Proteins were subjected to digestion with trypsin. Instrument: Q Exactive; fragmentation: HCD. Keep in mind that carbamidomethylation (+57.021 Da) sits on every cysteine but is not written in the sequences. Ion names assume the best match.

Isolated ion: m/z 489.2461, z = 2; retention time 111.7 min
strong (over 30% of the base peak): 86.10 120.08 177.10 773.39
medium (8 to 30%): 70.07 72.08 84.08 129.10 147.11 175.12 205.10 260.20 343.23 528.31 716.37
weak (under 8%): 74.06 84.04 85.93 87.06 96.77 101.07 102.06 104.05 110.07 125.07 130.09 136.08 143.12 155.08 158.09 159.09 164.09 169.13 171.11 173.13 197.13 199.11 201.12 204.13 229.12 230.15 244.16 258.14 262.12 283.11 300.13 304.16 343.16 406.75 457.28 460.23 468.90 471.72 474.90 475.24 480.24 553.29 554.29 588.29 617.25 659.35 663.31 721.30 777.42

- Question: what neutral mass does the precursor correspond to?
  By the relation M = (m/z − 1.00728) × 2, M is 976.478 Da.

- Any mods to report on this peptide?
  No modifications to list.

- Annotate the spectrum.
  y1 147.11
y3 343.23
y4 457.28
y5 528.31
y6 659.35
y7 716.37
y8 773.39
b2 205.10
b3 262.12
y1-18 129.10
y1-17 130.09
b7-18 617.25
a2 177.10
precursor-18^2+ 480.24
int(PV-28) 169.13
int(PV) 197.13
P immonium 70.07
V immonium 72.08
K-17 immonium 84.08
N immonium 87.06
M immonium 104.05
F immonium 120.08

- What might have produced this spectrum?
  GFGGMANPVK
Match confidence: very strong

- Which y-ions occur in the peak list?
  y1, y3, y4, y5, y6, y7 and y8.

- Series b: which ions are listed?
  b2 and b3.